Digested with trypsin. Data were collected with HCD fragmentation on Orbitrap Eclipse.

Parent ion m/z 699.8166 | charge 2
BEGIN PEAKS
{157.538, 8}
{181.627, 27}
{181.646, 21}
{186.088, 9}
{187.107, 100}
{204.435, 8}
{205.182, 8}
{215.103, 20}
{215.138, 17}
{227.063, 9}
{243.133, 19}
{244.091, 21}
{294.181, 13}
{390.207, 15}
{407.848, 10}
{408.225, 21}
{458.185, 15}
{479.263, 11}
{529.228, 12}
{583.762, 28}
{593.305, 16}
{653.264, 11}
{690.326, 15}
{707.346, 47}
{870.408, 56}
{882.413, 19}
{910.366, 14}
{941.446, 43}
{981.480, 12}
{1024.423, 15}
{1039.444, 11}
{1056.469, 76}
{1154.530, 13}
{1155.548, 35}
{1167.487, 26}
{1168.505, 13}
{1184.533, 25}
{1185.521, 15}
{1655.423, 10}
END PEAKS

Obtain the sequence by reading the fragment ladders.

Precursor neutral mass is 1397.619 Da (m/z 699.8166, charge state 2+).

Take water plus a proton (19.018) as the start and read the y series from the C-terminus:
y2 294.181: +275.163 = a gap that fits F + K (order open)
y3 408.225: +114.044 = N
y4 479.263: +71.038 = A
y5 593.305: +114.042 = N
y6 707.346: +114.041 = N
y7 870.408: +163.062 = Y
y8 941.446: +71.038 = A
y9 1056.469: +115.023 = D
y10 1184.533: +128.064 = Q
Intact peptide (MH+) less the final y ion: 214.09 = a gap that fits D + V (order open)

b ladder, starting at 1.007 for a proton, read from the N-terminus:
b2 215.103: +214.096 = a gap that fits D + V (order open)
b4 458.185: +243.082 = a gap that fits D + Q, or E + N, or G + W (order open)
b5 529.228: +71.043 = A

So far the sequence reads <gap 214.096>QDAYNNAN<gap 275.163>, with masses in place of the unread parts.

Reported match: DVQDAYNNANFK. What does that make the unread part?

Gap 214.096 -> DV (214.095)
Gap 275.163 -> FK (275.163)
Calculated mass 1397.621 Da; observed 1397.619 Da.

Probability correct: 0.99
Fragment ions:
ion	m/z
y2	294.181
y3	408.225
y4	479.263
y5	593.305
y6	707.346
y7	870.408
y8	941.446
y9	1056.469
y10	1184.533
b2	215.103
b4	458.185
b5	529.228
y6-NH3	690.326
y9-NH3	1039.444
y10-H2O²⁺	583.762
a2	187.107
int(NA)	186.088
int(QD)	244.091